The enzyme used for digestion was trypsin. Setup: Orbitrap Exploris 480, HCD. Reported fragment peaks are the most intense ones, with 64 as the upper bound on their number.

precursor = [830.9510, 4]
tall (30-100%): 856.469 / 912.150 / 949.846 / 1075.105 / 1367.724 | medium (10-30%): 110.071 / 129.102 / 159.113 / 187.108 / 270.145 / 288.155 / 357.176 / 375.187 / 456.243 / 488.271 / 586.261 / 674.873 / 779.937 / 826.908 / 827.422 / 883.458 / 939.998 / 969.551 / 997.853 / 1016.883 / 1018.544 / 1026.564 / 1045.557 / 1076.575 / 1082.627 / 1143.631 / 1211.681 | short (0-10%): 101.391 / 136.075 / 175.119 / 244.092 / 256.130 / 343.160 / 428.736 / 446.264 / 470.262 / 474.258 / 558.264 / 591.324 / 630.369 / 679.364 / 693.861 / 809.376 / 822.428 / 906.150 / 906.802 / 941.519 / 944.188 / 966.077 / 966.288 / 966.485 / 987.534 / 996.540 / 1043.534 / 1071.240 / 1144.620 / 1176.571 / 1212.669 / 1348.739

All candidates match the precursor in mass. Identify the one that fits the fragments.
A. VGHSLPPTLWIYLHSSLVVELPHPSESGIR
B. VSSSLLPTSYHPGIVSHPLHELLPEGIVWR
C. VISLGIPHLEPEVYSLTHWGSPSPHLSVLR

Candidate B: VSSSLLPTSYHPGIVSHPLHELLPEGIVWR. Tally of matched b and y ions: 2 for A, 21 for B and 6 for C.

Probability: 0.99
Peak labels:
- y1, 175.119
- y5, 630.369
- y7, 856.469
- y7²⁺, 428.736
- y8, 969.551
- y9, 1082.627
- y10, 1211.681
- y11, 1348.739
- y11²⁺, 674.873
- y13²⁺, 779.937
- y16²⁺, 941.519
- y18²⁺, 1026.564
- y19²⁺, 1075.105
- y20²⁺, 1143.631
- y24²⁺, 1367.724
- y24³⁺, 912.150
- y25³⁺, 949.846
- y28³⁺, 1045.557
- b2, 187.108
- b5, 474.258
- b28³⁺, 987.534
- y15-NH3²⁺, 883.458
- b3-H2O, 256.130
- b4-H2O, 343.160
- b5-H2O, 456.243
- a2, 159.113
- a5, 446.264
- int SSL-H2O, 270.145
- int SSL, 288.155
- int SSSL, 375.187
- int PTSYH, 586.261
- int PGIVSH, 591.324
- Imm-H, 110.071
- Imm-Y, 136.075